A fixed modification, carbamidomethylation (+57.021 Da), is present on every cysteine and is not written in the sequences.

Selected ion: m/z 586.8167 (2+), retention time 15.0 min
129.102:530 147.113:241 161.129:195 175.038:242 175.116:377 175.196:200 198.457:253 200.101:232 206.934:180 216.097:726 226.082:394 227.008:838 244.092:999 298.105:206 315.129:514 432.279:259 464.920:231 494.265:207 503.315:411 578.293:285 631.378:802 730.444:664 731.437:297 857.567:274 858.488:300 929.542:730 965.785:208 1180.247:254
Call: NEAQVQASVVK (confidence 99%)
Elemental formula: C49H85N15O18
Calculated mass: 1171.6197 Da
Precursor mass error: -0.7 ppm
Share of listed intensity explained: 66%
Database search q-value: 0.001
Organism: Homo sapiens
Specificity: one end was not made by the enzyme
Residues the ladder does not order: N1-E2, S8-V10
Fragment ions:
129.10 → y1-H2O
147.11 → y1
200.10 → internal AQ
216.10 → a2
226.08 → b2-H2O
244.09 → b2
298.11 → b3-NH3
315.13 → b3
432.28 → y4
503.32 → y5
578.29 → precursor-NH3 2+
631.38 → y6
730.44 → y7
858.49 → y8
929.54 → y9

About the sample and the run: The sample originates from Homo sapiens. Sample conditions: treatment: bait: KAT6A-P300 fusion. Proteins were digested with trypsin. Mass spectrometer: Orbitrap Exploris 480. Fragmentation method: HCD.